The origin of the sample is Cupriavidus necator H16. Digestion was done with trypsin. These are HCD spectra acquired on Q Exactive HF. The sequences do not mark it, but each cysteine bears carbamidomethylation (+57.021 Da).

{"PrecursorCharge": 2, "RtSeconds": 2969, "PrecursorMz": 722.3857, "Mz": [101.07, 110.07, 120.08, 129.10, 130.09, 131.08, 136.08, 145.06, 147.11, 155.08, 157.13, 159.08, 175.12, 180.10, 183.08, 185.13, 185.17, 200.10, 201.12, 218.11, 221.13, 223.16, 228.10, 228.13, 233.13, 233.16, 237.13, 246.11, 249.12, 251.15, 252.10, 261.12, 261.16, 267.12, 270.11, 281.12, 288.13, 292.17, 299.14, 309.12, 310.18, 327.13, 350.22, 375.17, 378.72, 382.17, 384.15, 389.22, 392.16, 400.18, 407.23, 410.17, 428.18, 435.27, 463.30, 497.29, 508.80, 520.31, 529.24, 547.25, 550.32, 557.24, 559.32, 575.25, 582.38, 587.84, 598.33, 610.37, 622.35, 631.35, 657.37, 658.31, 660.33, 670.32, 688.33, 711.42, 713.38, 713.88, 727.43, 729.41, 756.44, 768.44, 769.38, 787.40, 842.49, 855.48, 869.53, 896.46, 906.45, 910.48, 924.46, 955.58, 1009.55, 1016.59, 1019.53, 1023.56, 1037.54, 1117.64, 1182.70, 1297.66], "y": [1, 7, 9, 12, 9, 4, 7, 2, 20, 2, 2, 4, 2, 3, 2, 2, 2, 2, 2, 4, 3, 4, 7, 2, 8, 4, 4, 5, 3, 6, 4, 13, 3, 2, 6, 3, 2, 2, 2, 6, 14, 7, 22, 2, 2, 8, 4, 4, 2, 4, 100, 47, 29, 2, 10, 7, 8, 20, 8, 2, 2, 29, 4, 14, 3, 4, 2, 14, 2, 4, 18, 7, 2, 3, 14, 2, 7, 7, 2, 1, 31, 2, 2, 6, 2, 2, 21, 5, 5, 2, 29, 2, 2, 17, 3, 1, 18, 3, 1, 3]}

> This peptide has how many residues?
13 residues in total.

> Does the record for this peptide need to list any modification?
Yep: cyclisation to pyroglutamate on the N-terminus.

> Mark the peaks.
y1 147.11 | y2 310.18 | y3 407.23 | y4 520.31 | y5 657.37 | y6 756.44 | y6^2 378.72 | y7 869.53 | y7^2 435.27 | y8 1016.59 | y8^2 508.80 | y9 1117.64 | y9^2 559.32 | y10^2 587.84 | y11^2 631.35 | b2 183.08 | b3 270.11 | b4 327.13 | b5 428.18 | b6 575.25 | b7 688.33 | b8 787.40 | b9 924.46 | b10 1037.54 | b12 1297.66 | y1-H2O 129.10 | y1-NH3 130.09 | y2-H2O 292.17 | y3-H2O 389.22 | y9-H2O^2 550.32 | y11-H2O^2 622.35 | b3-H2O 252.10 | b4-H2O 309.12 | b5-H2O 410.17 | b6-H2O 557.24 | b7-H2O 670.32 | b8-H2O 769.38 | b9-H2O 906.45 | b10-H2O 1019.53 | a2 155.08 | a4 299.14 | a5 400.18 | a6 547.25 | a7 660.33 | a9 896.46 | a10 1009.55 | p-H2O^2 713.38 | AS-CO internal 131.08 | SG internal 145.06 | AS internal 159.08 | TF-CO internal 221.13 | HI-CO internal 223.16 | SGT-H2O internal 228.10 | PY-CO internal 233.13 | FI-CO internal 233.16 | VH internal 237.13 | SGT internal 246.11 | TF internal 249.12 | HI internal 251.15 | PY internal 261.12 | FI internal 261.16 | IVH internal 350.22 | IVHI internal 463.30 | FIVH internal 497.29 | Q immonium 101.07 | H immonium 110.07 | F immonium 120.08 | Y immonium 136.08 | p-H2O^2+i 713.88

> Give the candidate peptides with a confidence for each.
(pyro)-QASGTFIVHIPYK
Conf.: 99%
Next best: none

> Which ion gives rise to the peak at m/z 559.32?
That's y9^2 at m/z 559.32, in other words the last 9 residues (TFIVHIPYK), charge 2+.

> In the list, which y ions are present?
y1, y2, y3, y4, y5, y6, y7, y8, y9, y10 and y11.